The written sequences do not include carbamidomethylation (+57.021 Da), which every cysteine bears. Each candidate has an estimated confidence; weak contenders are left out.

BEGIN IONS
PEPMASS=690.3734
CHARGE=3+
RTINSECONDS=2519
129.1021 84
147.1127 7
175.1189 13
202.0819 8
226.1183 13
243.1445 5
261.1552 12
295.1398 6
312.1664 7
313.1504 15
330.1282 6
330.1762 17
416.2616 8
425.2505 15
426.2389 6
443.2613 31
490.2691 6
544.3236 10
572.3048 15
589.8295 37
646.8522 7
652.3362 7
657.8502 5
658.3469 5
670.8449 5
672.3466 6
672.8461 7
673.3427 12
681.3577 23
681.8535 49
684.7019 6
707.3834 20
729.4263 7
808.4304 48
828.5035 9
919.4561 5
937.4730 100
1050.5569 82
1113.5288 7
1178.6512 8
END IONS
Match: LAENRQDNTAKVINQNLK (confidence 60%)
Matched peaks:
* 147.1127 = y1+
* 729.4263 = y6+
* 1113.5288 = b10+
* 670.8449 = b12++
* 129.1021 = y1-H2O+
* 684.7019 = p-NH3+++

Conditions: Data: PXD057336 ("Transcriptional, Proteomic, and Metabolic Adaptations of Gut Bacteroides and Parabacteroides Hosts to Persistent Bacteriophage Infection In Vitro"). Proteolytic enzyme: trypsin. Fragmentation: HCD; instrument: Orbitrap Exploris 480.